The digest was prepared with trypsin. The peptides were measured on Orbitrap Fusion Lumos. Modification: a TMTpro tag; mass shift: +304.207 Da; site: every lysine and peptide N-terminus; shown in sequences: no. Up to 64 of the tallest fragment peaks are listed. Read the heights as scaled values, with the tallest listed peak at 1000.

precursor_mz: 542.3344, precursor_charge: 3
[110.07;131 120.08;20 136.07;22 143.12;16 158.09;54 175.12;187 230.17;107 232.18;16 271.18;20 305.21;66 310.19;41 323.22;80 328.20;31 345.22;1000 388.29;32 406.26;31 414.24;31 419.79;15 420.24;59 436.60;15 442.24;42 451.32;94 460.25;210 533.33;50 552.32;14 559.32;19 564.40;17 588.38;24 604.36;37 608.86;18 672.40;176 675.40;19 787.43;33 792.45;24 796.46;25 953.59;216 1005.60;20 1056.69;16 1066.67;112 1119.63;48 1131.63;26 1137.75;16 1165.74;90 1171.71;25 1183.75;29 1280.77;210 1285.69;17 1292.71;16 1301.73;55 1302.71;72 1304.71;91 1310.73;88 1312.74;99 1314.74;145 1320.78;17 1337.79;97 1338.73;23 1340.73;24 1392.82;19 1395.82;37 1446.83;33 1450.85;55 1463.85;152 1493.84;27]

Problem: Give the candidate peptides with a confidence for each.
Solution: TKDIVN(deam)GLR (prob. 99%)

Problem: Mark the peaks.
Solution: 158.09 is y1-NH3, 175.12 is y1, 271.18 is y2-NH3, 305.21 is intact tag, 328.20 is y3-NH3, 345.22 is y3, 406.26 is b1, 419.79 is b2 2+, 442.24 is y4-H2O, 460.25 is y4, 559.32 is y5, 672.40 is y6, 787.43 is y7, 953.59 is b3, 1066.67 is b4, 1137.75 is a5, 1165.74 is b5, 1280.77 is b6, 1337.79 is b7